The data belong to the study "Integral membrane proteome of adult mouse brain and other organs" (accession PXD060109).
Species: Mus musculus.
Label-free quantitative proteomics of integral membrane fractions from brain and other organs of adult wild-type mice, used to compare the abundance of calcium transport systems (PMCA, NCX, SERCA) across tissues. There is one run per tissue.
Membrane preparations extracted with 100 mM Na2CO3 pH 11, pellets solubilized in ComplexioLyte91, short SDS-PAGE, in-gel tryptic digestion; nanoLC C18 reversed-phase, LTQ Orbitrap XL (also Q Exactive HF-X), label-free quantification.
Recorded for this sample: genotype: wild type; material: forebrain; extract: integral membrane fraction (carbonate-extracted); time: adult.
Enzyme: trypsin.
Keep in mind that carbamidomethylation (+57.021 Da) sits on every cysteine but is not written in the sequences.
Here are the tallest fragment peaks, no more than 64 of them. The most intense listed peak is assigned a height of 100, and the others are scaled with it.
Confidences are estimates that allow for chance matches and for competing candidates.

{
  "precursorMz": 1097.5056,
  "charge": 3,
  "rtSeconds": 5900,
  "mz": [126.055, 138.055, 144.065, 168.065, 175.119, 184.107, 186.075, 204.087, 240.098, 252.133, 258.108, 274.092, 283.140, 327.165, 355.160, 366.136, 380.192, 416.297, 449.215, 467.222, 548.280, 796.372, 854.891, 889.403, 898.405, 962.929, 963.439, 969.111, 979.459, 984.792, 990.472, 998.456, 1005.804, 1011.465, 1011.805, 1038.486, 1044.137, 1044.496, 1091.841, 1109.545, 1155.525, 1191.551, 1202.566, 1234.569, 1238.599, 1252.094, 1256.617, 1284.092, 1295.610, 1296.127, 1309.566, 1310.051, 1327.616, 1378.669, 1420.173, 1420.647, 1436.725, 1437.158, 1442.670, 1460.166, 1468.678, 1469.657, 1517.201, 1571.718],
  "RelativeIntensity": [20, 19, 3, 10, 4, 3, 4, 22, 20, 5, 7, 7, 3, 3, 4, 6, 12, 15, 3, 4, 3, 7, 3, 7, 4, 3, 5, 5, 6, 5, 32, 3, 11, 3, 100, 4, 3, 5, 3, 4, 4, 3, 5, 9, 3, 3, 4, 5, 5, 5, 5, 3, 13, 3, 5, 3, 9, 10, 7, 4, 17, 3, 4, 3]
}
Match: [Acetyl]-TNPPGQSVSANTVAESHEGEFGCTLM[Oxidation]DLRK
Conf.: very high, 99%
Explained intensity: 58%
Backbone bonds with an ion: 16 of 29
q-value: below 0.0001
Protein: Plasma membrane calcium-transporting ATPase 4 (Atp2b4, Q6Q477)
Taxon: Mus musculus
Order not shown by the fragments: P4-Q6, S9-A10, N11-V13, G19-E20, G22-D27, L28-K30
Matched peaks:
* 416.30 = y3 +LRK
* 1109.55 = y9
* 1256.62 = y10 +F
* 1442.67 = y12 +GE
* 1571.72 = y13 +E
* 854.89 = y14^2+ +H
* 898.41 = y15^2+ +S
* 962.93 = y16^2+ +E
* 998.46 = y17^2+ +A
* 1155.53 = y20^2+ +NTV
* 1234.57 = y22^2+ +SA
* 1284.09 = y23^2+ +V
* 1327.62 = y24^2+ +S
* 1468.68 = y27^2+ +PGQ
* 979.46 = y27^3+
* 1517.20 = y28^2+ +P
* 1011.81 = y28^3+
* 144.07 = b1 +[Acetyl]-T
* 258.11 = b2 +N
* 355.16 = b3 +P
* 1295.61 = b13
* 1238.60 = y10-H2O
* 1378.67 = y12-CH4SO
* 889.40 = y15-H2O^2+
* 1202.57 = y22-CH4SO^2+
* 1252.09 = y23-CH4SO^2+
* 1460.17 = y27-NH3^2+
* 240.10 = b2-H2O
* 963.44 = b10-H2O
* 327.17 = a3
* 1091.84 = p-NH3^3+
* 252.13 = int(PPG)
* 283.14 = int(PGQ)
* 380.19 = int(PPGQ)
* 467.22 = int(PPGQS)